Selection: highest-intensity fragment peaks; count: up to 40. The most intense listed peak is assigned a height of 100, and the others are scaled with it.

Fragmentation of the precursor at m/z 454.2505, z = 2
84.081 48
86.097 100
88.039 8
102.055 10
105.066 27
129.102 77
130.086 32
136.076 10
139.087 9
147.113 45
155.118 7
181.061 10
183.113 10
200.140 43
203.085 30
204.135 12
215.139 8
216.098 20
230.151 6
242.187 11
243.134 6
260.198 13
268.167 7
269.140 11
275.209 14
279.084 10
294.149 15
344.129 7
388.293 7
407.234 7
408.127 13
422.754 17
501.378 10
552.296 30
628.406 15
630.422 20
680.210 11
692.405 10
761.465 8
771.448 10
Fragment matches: 147.113 = y1, 294.149 = y2, 407.234 = y3, 692.405 = y6, 216.098 = b2, 129.102 = y1-18, 130.086 = y1-17, 230.151 = y2-64, 628.406 = y6-64, 84.081 = imm(K-17), 86.097 = imm(L/I)
Candidate sequences:
1) SQATLIM(ox)K [99%]
Calculated monoisotopic mass: 906.4845 Da | Error: +2.2 ppm | Share of listed intensity explained: 49% | Bonds covered: 4 of 7 | Neutral mass: 906.486 Da | Stretches of unproven order: S1-Q2, A3-L5

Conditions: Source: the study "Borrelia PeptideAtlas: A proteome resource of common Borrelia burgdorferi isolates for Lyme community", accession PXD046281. Sample source (organism): Borreliella burgdorferi. Conditions of this sample: run type: fraction series; strain: B31-5A4; extract: total proteome, high pH reversed-phase fractionation; fraction: fraction 3.